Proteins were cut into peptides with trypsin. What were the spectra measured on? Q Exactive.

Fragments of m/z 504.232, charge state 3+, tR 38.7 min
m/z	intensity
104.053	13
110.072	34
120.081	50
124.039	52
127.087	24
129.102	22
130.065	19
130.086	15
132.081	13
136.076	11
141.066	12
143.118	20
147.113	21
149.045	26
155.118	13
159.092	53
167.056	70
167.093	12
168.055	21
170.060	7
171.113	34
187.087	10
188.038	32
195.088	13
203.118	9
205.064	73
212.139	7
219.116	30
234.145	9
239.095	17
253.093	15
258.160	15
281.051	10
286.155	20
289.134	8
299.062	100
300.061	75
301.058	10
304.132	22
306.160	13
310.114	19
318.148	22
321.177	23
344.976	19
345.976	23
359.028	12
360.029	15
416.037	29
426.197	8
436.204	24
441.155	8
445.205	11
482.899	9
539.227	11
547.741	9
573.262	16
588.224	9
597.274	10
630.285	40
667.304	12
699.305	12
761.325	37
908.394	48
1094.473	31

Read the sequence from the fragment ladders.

For the precursor at m/z 504.232 in charge state 3+, the neutral mass is 1509.674 Da.

Reading from the C-terminal end, the y series starts at water plus a proton (19.018):
y1 147.113: +128.095 = K
y2 234.145: +87.032 = S
y3 321.177: +87.032 = S
y4 436.204: +115.027 = D
y5 573.262: +137.058 = H
y6 630.285: +57.023 = G
y7 761.325: +131.040 = M
y8 908.394: +147.069 = F
y9 1094.473: +186.079 = W
Last y -> MH+ (whole peptide): 416.21 = unidentified residues

b series read N-terminus first; origin at a proton (1.007):
b2 171.113: +170.106 = maybe A + V, or G + L/I; order not shown
b3 318.148: +147.035 = M(+15.99)

b 318.148 plus y 1094.473 differs from the neutral mass plus two protons by 99.07 = V

These singly charged ions give only part of the sequence: <170.106>M[Oxidation]VWFMGHDSSK.

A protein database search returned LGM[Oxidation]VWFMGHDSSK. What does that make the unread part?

LG accounts for the 170.106 gap (calc. 170.106).
The peptide's calculated mass is 1509.674 Da.

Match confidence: near certain, 99%
Assignments:
y1	147.113
y2	234.145
y3	321.177
y4	436.204
y5	573.262
y6	630.285
y7	761.325
y8	908.394
y9	1094.473
y9(2+)	547.741
y10(2+)	597.274
y12(2+)	699.305
b2	171.113
b3	318.148
y1-H2O	129.102
y1-NH3	130.086
y9-NH3(2+)	539.227
y12-CH4SO(2+)	667.304
a2	143.118
prec-CH4SO(3+)	482.899
int(GM[Oxidation]V)	304.132
int(GHD)	310.114
int(MGHD)	441.155
immonium M	104.053
immonium H	110.072
immonium F	120.081
immonium W	159.092